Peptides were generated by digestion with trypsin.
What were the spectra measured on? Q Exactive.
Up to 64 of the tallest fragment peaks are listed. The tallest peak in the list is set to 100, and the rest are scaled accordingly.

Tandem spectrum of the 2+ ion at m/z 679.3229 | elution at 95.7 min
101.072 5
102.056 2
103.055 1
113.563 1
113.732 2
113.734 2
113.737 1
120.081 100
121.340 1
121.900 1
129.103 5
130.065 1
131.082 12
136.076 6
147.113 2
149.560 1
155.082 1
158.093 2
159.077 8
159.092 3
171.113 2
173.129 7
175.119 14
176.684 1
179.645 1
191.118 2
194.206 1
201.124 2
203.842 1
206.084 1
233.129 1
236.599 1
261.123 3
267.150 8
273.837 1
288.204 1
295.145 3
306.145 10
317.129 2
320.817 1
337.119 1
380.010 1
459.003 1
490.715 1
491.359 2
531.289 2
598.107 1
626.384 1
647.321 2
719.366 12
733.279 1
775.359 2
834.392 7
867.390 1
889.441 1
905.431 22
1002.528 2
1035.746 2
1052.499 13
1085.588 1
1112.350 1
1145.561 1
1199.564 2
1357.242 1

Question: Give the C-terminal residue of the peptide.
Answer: R = arginine.

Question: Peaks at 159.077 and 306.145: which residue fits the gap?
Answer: The step is 147.068; phenylalanine (F) has residue mass 147.068 and matches it.

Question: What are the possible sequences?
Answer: SAFFADMNWLR
Estimated probability: 0.99

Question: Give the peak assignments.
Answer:
120.081: imm. F
131.082: a2
158.093: y1-NH3
159.077: b2
159.092: imm. W
175.119: y1
267.150: int FF-CO
288.204: y2
295.145: int FF
306.145: b3
719.366: y5
834.392: y6
905.431: y7
1052.499: y8
1199.564: y9

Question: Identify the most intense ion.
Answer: Peak m/z 120.081 -> imm. F: the immonium ion of phenylalanine.

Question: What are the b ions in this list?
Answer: b2 and b3.